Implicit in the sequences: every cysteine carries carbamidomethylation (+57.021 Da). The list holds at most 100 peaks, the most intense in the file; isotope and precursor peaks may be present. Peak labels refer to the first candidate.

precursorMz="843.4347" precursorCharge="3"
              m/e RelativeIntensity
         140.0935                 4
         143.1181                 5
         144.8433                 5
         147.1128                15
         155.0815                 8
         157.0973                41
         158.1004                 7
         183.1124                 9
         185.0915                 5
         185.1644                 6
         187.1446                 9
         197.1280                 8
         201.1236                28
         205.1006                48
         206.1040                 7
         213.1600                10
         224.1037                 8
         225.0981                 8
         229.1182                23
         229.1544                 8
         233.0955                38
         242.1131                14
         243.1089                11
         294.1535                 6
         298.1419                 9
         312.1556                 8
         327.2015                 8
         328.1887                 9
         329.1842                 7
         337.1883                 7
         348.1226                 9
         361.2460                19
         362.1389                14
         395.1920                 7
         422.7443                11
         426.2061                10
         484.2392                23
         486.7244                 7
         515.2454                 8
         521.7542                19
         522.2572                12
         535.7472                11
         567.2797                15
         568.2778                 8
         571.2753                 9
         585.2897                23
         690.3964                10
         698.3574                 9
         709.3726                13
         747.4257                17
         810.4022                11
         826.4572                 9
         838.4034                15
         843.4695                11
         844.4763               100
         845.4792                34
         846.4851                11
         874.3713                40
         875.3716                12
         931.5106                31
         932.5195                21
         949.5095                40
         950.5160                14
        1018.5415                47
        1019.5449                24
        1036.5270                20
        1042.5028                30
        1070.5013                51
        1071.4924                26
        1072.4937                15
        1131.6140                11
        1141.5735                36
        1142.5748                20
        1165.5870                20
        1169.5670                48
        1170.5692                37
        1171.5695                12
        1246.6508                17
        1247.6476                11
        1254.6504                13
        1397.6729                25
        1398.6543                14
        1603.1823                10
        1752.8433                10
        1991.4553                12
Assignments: 147.1128 -> y1; 155.0815 -> int PG; 157.0973 -> int SP-28; 158.1004 -> int SP-28 isotope; 183.1124 -> int LS-18; 185.0915 -> int SP; 185.1644 -> int VI-28; 197.1280 -> int PV; 201.1236 -> int LS; 205.1006 -> a2; 206.1040 -> a2 isotope; 213.1600 -> int VI; 224.1037 -> int SPG-18; 229.1182 -> int ID; 233.0955 -> b2; 242.1131 -> int SPG; 312.1556 -> int DPV; 328.1887 -> int VID; 337.1883 -> y6-17^2; 348.1226 -> int MES; 361.2460 -> y3; 362.1389 -> b3; 422.7443 -> y8^2; 484.2392 -> int PGSLE; 535.7472 -> b10^2; 585.2897 -> b11^2; 690.3964 -> y6; 747.4257 -> y7; 826.4572 -> y8-18; 874.3713 -> b8; 875.3716 -> b8 isotope; 931.5106 -> y9; 932.5195 -> y9 isotope; 1018.5415 -> y10; 1019.5449 -> y10 isotope; 1042.5028 -> a10; 1070.5013 -> b10; 1131.6140 -> y11; 1141.5735 -> a11; 1142.5748 -> a11 isotope; 1169.5670 -> b11; 1170.5692 -> b11 isotope; 1171.5695 -> b11 2nd isotope; 1246.6508 -> y12; 1247.6476 -> y12 isotope; 1397.6729 -> b13
Proposed peptides: {"TMESPGRDPVVIDLSSPGSLETLK": 0.99}
Mass error: -0.7 ppm; Bonds covered: 14 of 23; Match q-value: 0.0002; Source protein: Rho GDP-dissociation inhibitor (MMYC01_201583, A0A175WCD7); Protein positions: 68-91; Measured neutral mass: 2527.282 Da; Specificity: one end was not made by the enzyme

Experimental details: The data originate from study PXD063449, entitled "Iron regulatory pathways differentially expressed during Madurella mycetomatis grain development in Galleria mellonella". Species sampled: Madurella mycetomatis. Madurella mycetomatis grain formation was studied in a Galleria mellonella larval infection model by transcriptomics. Sample details: strain: MM55; material: mycelia; treatment: iron limitation; time: 7 days; medium: iron-deplete yeast nitrogen base with glucose and glutamine, pH 6.5; extract: SDS lysate, FASP tryptic digest. Proteolysis was carried out with trypsin. How were the spectra acquired? On Q Exactive, using HCD.